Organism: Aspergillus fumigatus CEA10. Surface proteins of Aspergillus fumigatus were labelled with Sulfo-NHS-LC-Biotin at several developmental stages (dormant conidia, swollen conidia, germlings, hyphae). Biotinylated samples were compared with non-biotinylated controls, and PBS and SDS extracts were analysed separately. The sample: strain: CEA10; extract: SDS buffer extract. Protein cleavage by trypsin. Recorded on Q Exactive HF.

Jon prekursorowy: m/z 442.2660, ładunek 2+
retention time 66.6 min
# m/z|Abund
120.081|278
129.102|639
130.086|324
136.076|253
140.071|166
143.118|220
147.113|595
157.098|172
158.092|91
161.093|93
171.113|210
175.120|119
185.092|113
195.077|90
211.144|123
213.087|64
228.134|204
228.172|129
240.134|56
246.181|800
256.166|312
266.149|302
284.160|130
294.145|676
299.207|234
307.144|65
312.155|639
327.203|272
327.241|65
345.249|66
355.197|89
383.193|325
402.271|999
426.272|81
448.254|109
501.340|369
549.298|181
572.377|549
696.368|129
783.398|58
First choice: [Gln->pyro-Glu]-QTVAVGVVK (secure, 99%)
Molecular formula: C40H70N10O12
Mass error: -0.0 ppm
Peak labels: {"y1 +K": 147.113, "y2 +V": 246.181, "y3 +V": 345.249, "y4 +G": 402.271, "y5 +V": 501.340, "y6 +A": 572.377, "b2 +[Gln->pyro-Glu]-QT": 213.087, "b3 +V": 312.155, "b4 +A": 383.193, "y1-H2O": 129.102, "y1-NH3": 130.086, "y2-H2O": 228.172, "y3-H2O": 327.241, "b2-H2O": 195.077, "b3-H2O": 294.145, "a2": 185.092, "a3": 284.160, "a4": 355.197, "internal-VA-CO": 143.118, "internal-VG": 157.098, "internal-VA": 171.113, "internal-AVG": 228.134, "internal-VGV": 256.166, "internal-VAVG": 327.203}
Likely interfering peptide: TSFTSVSR, 2+, precursor 442.73. Ions: y1 175.120, y4 448.254, y5 549.298, y6 696.368, y7 783.398